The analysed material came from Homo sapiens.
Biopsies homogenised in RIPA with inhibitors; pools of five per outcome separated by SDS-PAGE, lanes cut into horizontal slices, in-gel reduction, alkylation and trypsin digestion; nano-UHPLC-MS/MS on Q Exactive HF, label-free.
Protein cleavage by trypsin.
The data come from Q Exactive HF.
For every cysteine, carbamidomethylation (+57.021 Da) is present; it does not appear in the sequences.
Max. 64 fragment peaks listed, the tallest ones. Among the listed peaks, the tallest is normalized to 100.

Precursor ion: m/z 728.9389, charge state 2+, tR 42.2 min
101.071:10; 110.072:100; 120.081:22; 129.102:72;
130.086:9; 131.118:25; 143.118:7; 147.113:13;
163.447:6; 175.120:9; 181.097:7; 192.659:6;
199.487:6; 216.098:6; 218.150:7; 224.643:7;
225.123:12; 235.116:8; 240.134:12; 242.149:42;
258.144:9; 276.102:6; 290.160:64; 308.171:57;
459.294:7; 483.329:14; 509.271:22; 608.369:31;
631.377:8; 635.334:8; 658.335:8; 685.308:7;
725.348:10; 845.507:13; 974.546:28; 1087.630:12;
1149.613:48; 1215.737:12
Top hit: LQKLETLTALQAK (0.99)
Molecular formula: C65H117N17O20 | Explained intensity: 39% | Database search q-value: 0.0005 | Protein's organism: Homo sapiens | Precursor neutral mass: 1455.863 Da | Residues the ladder does not order: L1-Q2, T6-L7, T8-A9, L10-Q11
Fragment ions: 101.071 is imm(Q); 129.102 is y1-H2O; 130.086 is y1-NH3; 147.113 is y1; 218.150 is y2; 225.123 is b2-NH3; 242.149 is b2; 459.294 is y4; 483.329 is b4; 608.369 is y11++; 631.377 is y6; 845.507 is y8; 974.546 is y9; 1087.630 is y10; 1215.737 is y11
Another precursor seems to contribute: GIHPTIISESFQK (2+, m/z 728.89): 308.171 is b3; 509.271 is y4; 725.348 is y6; 1149.613 is y10